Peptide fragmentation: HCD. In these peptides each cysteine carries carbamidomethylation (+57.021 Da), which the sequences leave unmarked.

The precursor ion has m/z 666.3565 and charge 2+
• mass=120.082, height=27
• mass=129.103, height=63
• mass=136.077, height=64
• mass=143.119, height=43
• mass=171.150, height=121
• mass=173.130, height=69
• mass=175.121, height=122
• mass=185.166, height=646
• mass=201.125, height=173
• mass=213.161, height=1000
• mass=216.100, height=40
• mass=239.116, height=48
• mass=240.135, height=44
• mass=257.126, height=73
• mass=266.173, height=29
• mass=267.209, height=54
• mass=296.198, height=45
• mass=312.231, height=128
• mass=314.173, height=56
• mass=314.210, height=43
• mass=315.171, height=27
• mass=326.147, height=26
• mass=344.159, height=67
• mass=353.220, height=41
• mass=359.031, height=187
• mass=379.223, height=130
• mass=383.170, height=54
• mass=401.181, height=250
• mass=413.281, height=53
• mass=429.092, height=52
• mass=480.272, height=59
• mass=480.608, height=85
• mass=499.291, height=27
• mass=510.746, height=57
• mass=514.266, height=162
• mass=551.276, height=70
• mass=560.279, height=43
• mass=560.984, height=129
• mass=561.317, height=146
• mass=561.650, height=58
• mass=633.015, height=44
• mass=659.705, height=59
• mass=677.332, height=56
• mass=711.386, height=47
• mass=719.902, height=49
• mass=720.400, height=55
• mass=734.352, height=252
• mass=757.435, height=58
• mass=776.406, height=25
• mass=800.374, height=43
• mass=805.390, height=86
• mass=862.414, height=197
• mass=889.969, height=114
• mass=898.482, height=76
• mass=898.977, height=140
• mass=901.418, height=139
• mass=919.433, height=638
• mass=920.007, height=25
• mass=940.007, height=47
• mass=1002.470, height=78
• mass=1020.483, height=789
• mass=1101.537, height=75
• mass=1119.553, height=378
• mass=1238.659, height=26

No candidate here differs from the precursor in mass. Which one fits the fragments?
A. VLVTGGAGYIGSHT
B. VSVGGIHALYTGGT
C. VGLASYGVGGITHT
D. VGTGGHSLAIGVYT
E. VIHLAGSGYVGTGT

VLVTGGAGYIGSHT, listed as A. b and y ions matched in the spectrum: 16 for A, 0 for B, 1 for C, 1 for D and 4 for E.

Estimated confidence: near certain
Fragment matches:
* 136.077 = Imm-Y
* 173.130 = VT-28 internal
* 185.166 = a2
* 201.125 = VT internal
* 213.161 = b2
* 216.100 = TGG internal
* 239.116 = y2-18
* 257.126 = y2
* 296.198 = LVT-18 internal
* 312.231 = b3
* 314.210 = LVT internal
* 315.171 = VTGG internal
* 326.147 = y3-18
* 344.159 = y3
* 383.170 = y4-18
* 401.181 = y4
* 413.281 = b4
* 510.746 = y11^2
* 514.266 = y5
* 551.276 = y12-18^2
* 560.279 = y12^2
* 677.332 = y6
* 734.352 = y7
* 805.390 = y8
* 862.414 = y9
* 901.418 = y10-18
* 919.433 = y10
* 1002.470 = y11-18
* 1020.483 = y11
* 1101.537 = y12-18
* 1119.553 = y12